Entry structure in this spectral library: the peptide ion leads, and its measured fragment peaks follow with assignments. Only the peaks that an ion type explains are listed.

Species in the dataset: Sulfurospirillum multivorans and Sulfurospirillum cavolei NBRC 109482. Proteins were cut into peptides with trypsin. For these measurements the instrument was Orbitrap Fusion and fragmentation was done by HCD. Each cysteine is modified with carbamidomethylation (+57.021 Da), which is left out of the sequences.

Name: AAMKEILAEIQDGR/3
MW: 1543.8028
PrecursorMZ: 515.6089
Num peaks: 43
143.082 81 b_2
157.134 42 internal LA-CO
158.093 44 y_1-NH3
173.092 80 internal AE-CO
175.119 75 y_1
185.129 39 internal LA
201.087 147 internal AE
215.114 28 y_2-NH3
229.112 57 y_4-H2O 2+
229.604 33 y_4-NH3 2+
232.141 668 y_2
238.117 41 y_4 2+
242.150 52 internal IQ
260.143 55 internal MK
294.659 93 y_5 2+
314.171 42 internal LAE
330.141 31 y_3-NH3
347.168 406 y_3
371.229 46 internal KEI
389.186 32 internal MKE
402.217 56 b_4
457.216 102 y_4-H2O
458.200 240 y_4-NH3
475.227 999 y_4
484.314 57 internal KEIL
502.270 35 internal MKEI
513.250 69 b_5-H2O
531.260 185 b_5
588.311 713 y_5
616.350 61 a_6
626.334 29 b_6-H2O
644.345 582 b_6
699.344 141 y_6-H2O
717.354 466 y_6
729.434 35 a_7
757.429 333 b_7
770.381 28 y_7-H2O
788.391 437 y_7
828.467 226 b_8
901.476 46 y_8
939.498 29 b_9-H2O
957.509 235 b_9
1143.602 28 y_10
Assignment confidence: 99%

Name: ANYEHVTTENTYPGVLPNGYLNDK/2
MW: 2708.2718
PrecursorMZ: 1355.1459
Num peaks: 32
110.071 208 Imm-H
136.076 82 Imm-Y
186.087 95 b_2
237.135 101 internal HV
262.140 100 y_2
267.109 69 internal EH
269.124 92 internal PNG
349.151 62 b_3
359.156 75 y_3-NH3
376.183 282 y_3
432.189 81 internal PNGY
478.193 65 b_4
489.267 264 y_4
545.272 75 internal PNGYL
587.258 259 a_5
615.253 583 b_5
652.330 66 y_5
686.326 180 a_6
709.353 173 y_6
714.321 672 b_6
815.369 151 b_7
823.396 68 y_7
898.406 66 b_8-H2O
899.409 76 b_8-H2O isotope
903.422 132 y_8-NH3
904.424 150 y_8-NH3 isotope
920.448 999 y_8
1033.532 259 y_9
1045.459 92 b_9
1260.551 62 b_11
1286.675 288 y_12
1423.615 108 b_12
Assignment confidence: 99%

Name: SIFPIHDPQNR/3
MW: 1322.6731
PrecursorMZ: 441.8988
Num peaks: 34
120.081 19 Imm-F
173.129 999 a_2
175.119 45 y_1
183.149 108 internal PI-CO
201.124 144 b_2
211.144 31 internal PI
217.134 98 internal FP-CO
226.119 12 internal PQ
245.129 109 internal FP
251.150 31 internal IH
253.093 152 internal HD
257.640 14 y_4 2+
272.135 12 y_2-NH3
289.162 17 y_2
326.170 13 y_8 3+
348.203 32 internal PIH
358.213 16 internal IFP
366.178 23 internal IHD
383.684 364 y_6 2+
417.221 11 y_3
440.226 58 y_7 2+
463.231 65 internal PIHD
479.747 16 y_8-H2O 2+
488.752 203 y_8 2+
495.272 20 internal FPIH
497.248 41 y_4-NH3
514.274 820 y_4
553.281 15 y_9-H2O 2+
562.287 136 y_9 2+
629.301 163 y_5
749.333 11 y_6-NH3
766.361 220 y_6
879.445 94 y_7
976.498 18 y_8
Assignment confidence: 99%

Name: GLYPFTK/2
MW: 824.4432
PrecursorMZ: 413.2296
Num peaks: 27
120.081 116 Imm-F
129.102 155 y_1-H2O
130.086 72 y_1-NH3
136.076 999 Imm-Y
143.118 782 a_2
147.113 139 y_1
171.113 120 b_2
217.134 117 internal PF-CO
221.128 13 internal FT-CO
230.150 78 y_2-H2O
233.129 77 internal YP-CO
245.129 127 internal PF
246.644 60 y_4 2+
248.161 319 y_2
249.123 27 internal FT
261.123 98 internal YP
328.166 22 internal PFT-H2O
328.176 20 y_5 2+
346.176 123 internal PFT
377.218 34 y_3-H2O
395.229 155 y_3
408.192 44 internal YPF
474.271 70 y_4-H2O
492.282 551 y_4
509.240 46 internal YPFT
637.335 82 y_5-H2O
655.346 248 y_5
Assignment confidence: 99%

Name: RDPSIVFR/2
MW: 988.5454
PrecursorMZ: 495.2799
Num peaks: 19
157.108 70 y_1-H2O
158.093 78 y_1-NH3
175.119 425 y_1
255.109 117 b_2-NH3
272.135 589 b_2
305.161 150 y_2-NH3
322.188 46 y_2
359.716 46 y_6 2+
456.221 46 b_4
486.277 47 p-H2O 2+
486.767 468 p-NH3 2+
541.310 55 a_5
569.305 188 b_5
640.379 88 a_6
668.374 247 b_6
718.426 999 y_6
787.447 127 a_7
815.443 154 b_7
833.453 118 y_7
Assignment confidence: 99%

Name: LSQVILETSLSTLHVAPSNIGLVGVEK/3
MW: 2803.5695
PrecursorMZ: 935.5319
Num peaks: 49
101.071 168 Imm-Q
129.102 101 y_1-H2O
147.113 75 y_1
173.128 78 a_2
183.113 89 b_2-H2O
185.165 55 internal VI-CO
199.181 80 internal IL-CO
200.139 155 internal QV-CO
201.123 110 b_2
213.160 84 internal VI
216.098 184 internal SQ
227.175 92 internal IL
228.134 133 internal QV
243.134 55 internal LE
258.145 70 y_2-H2O
276.155 112 y_2
311.171 465 b_3-H2O
315.166 226 internal SQV
326.244 55 internal VIL
329.182 643 b_3
341.218 79 internal QVI
400.255 253 a_4
410.240 123 b_4-H2O
428.250 801 b_4
432.245 347 y_4
513.340 123 a_5
523.325 106 b_5-H2O
524.307 66 b_5-NH3
531.314 155 y_5
541.335 317 b_5
654.419 78 b_6
701.420 184 y_7
710.402 101 y_14 2+
860.985 111 y_17 2+
917.526 92 y_18 2+
961.042 173 y_19 2+
1011.567 421 y_20 2+
1067.083 103 y_21-H2O 2+
1076.087 578 y_21 2+
1095.605 66 y_11-NH3
1112.632 587 y_11
1123.624 90 y_22-H2O 2+
1132.629 999 y_22 2+
1183.669 596 y_12
1189.171 841 y_23 2+
1238.707 250 y_24 2+
1265.712 98 y_13-NH3
1282.738 226 y_13
1419.797 241 y_14
Assignment confidence: 99%